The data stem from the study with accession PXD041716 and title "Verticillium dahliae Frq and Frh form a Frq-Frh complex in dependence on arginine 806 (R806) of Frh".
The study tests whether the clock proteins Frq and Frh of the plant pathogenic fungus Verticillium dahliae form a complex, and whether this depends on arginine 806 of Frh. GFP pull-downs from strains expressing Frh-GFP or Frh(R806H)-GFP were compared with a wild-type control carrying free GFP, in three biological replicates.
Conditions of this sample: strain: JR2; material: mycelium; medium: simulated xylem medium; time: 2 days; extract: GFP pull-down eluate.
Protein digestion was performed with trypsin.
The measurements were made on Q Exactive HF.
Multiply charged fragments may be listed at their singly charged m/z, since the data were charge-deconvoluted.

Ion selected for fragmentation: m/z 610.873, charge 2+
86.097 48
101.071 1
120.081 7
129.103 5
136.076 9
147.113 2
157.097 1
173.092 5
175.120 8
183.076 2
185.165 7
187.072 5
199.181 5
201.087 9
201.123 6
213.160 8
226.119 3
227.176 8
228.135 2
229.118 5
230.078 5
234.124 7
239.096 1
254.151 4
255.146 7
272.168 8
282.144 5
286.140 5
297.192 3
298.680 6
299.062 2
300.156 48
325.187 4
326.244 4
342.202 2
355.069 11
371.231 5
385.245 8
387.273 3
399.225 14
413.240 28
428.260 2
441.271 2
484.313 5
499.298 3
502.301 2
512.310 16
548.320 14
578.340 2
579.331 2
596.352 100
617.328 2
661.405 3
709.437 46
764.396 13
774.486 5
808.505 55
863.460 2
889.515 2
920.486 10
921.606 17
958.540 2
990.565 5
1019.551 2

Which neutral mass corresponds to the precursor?
The calculation (m/z − 1.00728) × 2 returns 1219.731 Da.

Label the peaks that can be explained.
175.120 [y1]; 428.260 [y4]; 499.298 [y5]; 596.352 [y6]; 298.680 [y6^2+]; 709.437 [y7]; 808.505 [y8]; 187.072 [b2]; 300.156 [b3]; 413.240 [b4]; 512.310 [b5]; 255.146 [y2-17]; 579.331 [y6-17]; 282.144 [b3-18]; 385.245 [a4]; 484.313 [a5]; 129.103 [internal GV-28]; 157.097 [internal GV]; 185.165 [internal IV-28]; 199.181 [internal II-28]; 201.123 [internal DI-28]; 213.160 [internal IV]; 226.119 [internal PAG]; 227.176 [internal II]; 228.135 [internal AGV]; 229.118 [internal DI]; 254.151 [internal GVP]; 325.187 [internal PAGV]; 326.244 [internal IIV]; 342.202 [internal DII]; 441.271 [internal DIIV]; 86.097 [L/I immonium]

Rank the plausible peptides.
ADIIVIPAGVPR [99%]

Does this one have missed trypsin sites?
There are none.